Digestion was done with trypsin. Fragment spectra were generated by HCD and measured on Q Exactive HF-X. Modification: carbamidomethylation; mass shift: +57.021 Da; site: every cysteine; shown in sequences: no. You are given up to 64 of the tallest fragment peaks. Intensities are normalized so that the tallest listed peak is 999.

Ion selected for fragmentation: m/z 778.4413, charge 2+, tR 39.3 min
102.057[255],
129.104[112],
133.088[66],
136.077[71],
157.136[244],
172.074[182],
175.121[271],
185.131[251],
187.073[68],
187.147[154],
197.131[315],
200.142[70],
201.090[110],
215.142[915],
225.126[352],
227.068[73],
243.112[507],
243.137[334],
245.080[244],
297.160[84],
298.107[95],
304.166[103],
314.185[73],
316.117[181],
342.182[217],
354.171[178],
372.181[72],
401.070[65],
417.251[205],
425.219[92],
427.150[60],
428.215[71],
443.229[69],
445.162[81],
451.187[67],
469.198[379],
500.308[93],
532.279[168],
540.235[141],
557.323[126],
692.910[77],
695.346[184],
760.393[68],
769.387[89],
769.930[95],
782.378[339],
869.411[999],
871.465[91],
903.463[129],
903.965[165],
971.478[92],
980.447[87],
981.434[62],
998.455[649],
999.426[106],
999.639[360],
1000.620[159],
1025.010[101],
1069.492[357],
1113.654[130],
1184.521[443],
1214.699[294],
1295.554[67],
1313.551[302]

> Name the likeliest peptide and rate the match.
[+43.0058]-QAVTNPNTIASIKR
Posterior probability: 90%

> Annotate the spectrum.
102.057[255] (?),
129.104[112] (?),
133.088[66] (?),
136.077[71] (?),
157.136[244] (?),
172.074[182] (b1),
175.121[271] (y1),
185.131[251] (?),
187.073[68] (?),
187.147[154] (?),
197.131[315] (?),
200.142[70] (?),
201.090[110] (?),
215.142[915] (?),
225.126[352] (?),
227.068[73] (?),
243.112[507] (b2),
243.137[334] (?),
245.080[244] (?),
297.160[84] (?),
298.107[95] (?),
304.166[103] (?),
314.185[73] (a3),
316.117[181] (?),
342.182[217] (b3),
354.171[178] (?),
372.181[72] (?),
401.070[65] (?),
417.251[205] (?),
425.219[92] (b4-H2O),
427.150[60] (?),
428.215[71] (?),
443.229[69] (b4),
445.162[81] (?),
451.187[67] (?),
469.198[379] (?),
500.308[93] (y9²⁺),
532.279[168] (?),
540.235[141] (?),
557.323[126] (?),
692.910[77] (y13²⁺),
695.346[184] (?),
760.393[68] (?),
769.387[89] (?),
769.930[95] (parent-NH3²⁺),
782.378[339] (?),
869.411[999] (?),
871.465[91] (?),
903.463[129] (?),
903.965[165] (?),
971.478[92] (?),
980.447[87] (?),
981.434[62] (?),
998.455[649] (?),
999.426[106] (?),
999.639[360] (?),
1000.620[159] (?),
1025.010[101] (?),
1069.492[357] (?),
1113.654[130] (y10),
1184.521[443] (?),
1214.699[294] (y11),
1295.554[67] (?),
1313.551[302] (?)

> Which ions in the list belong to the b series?
b1, b2, b3 and b4.

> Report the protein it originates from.
Chaperone protein DnaK (dnaK, A0AAW8R8X6, Carnobacterium divergens), residues 56 to 69.

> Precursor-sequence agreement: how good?
Since the calculated m/z is 778.4312, the error works out to +13.0 ppm.

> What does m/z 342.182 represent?
m/z 342.182 = b3; the first 3 residues (QAV), charge 1+.